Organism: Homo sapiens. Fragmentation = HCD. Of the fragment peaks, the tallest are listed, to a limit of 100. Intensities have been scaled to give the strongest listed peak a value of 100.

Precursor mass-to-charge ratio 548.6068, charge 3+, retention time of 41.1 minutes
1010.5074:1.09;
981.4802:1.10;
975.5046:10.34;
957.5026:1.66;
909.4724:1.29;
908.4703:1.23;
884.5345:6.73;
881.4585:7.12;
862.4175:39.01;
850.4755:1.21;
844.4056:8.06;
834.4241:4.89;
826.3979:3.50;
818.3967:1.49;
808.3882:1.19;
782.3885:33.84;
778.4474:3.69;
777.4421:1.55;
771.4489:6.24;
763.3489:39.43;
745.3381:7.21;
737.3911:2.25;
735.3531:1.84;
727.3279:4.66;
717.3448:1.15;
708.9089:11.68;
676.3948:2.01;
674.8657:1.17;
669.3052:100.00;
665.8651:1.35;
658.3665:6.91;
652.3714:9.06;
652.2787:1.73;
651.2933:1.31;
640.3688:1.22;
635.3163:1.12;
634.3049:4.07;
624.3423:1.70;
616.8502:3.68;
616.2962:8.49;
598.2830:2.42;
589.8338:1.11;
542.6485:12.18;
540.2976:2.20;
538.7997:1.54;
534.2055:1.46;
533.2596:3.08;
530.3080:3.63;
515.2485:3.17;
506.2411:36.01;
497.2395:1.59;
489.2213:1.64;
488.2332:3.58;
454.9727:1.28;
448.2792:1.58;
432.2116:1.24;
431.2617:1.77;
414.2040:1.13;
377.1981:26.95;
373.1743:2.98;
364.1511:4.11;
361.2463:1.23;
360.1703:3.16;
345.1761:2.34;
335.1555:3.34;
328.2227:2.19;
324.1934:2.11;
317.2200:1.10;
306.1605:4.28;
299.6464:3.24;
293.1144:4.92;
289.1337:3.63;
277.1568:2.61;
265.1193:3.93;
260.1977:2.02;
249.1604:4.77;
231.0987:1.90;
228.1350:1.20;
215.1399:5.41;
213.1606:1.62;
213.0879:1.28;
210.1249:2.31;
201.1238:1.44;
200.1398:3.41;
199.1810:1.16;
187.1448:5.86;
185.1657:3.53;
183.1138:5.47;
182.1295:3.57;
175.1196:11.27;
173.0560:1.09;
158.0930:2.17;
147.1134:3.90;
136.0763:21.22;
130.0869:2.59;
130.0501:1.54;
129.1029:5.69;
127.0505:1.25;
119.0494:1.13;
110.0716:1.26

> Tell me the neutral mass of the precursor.
Taking the proton mass 1.00728 off the m/z and then multiplying by 3 gives 1642.799 Da.

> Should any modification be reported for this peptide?
The answer is no.

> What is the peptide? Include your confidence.
* KTDSTTEVIYEAMR (almost certain, 99%)

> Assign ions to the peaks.
mz,ion
136.0763,Imm-Y
158.0930,y1-NH3+
175.1196,y1+
185.1657,internal VI-CO
213.0879,internal TE-H2O
213.1606,internal VI
231.0987,internal TE
249.1604,internal IY-CO
265.1193,internal YE-CO
277.1568,internal IY
289.1337,y2-NH3+
293.1144,internal YE
306.1605,y2+
335.1555,y5++
345.1761,b3+
360.1703,y3-NH3+
364.1511,internal YEA
373.1743,b7-H2O++
377.1981,y3+
414.2040,b4-H2O+
432.2116,b4+
488.2332,y4-H2O+
497.2395,y8-NH3++
506.2411,y4+
515.2485,b5-H2O+
533.2596,b5+
598.2830,y10-NH3++
616.2962,b6-H2O+
634.3049,b6+
651.2933,y5-H2O+
652.2787,y5-NH3+
669.3052,y5+
735.3531,b13++
745.3381,b7-H2O+
763.3489,b7+
782.3885,y6+
834.4241,a8+
844.4056,b8-H2O+
862.4175,b8+
881.4585,y7+
975.5046,b9+
1010.5074,y8+

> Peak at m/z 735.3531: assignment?
For m/z 735.3531, the assignment is b13++: the first 13 residues (KTDSTTEVIYEAM), charge 2+.

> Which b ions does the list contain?
b3, b4, b5, b6, b7, b8, b9 and b13.

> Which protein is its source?
DCC-interacting protein 13-beta (APPL2, Q8NEU8), residues 505 to 518.

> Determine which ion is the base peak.
The signal at m/z 669.3052 is annotated y5+: the last 5 residues (YEAMR), charge 1+.